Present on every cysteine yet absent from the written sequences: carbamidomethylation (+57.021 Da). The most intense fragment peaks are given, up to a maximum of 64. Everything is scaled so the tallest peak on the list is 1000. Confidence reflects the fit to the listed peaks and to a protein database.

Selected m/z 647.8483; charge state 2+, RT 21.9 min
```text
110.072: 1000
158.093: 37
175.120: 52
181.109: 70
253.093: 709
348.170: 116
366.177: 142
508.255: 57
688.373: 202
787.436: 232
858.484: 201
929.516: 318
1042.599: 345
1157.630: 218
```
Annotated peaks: 110.072 [imm(H)] | 158.093 [y1-NH3] | 175.120 [y1] | 253.093 [b2] | 348.170 [b3-H2O] | 366.177 [b3] | 508.255 [b5] | 688.373 [y6] | 787.436 [y7] | 858.484 [y8] | 929.516 [y9] | 1042.599 [y10] | 1157.630 [y11]
Top hit: HDIAAVGITNQR
P(correct): 99%
Formula: C54H91N19O18
Monoisotopic mass: 1293.6789 Da
Explained intensity: 98%
Bonds covered: 7 of 11
Measured neutral mass: 1293.682 Da
Order not shown by the fragments: G7-Q11

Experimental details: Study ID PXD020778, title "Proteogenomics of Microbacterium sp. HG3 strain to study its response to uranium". The analysed material came from Microbacterium sp. Sample conditions: strain: HG3. The proteins were cleaved with trypsin. The mass spectrometer was Q Exactive HF.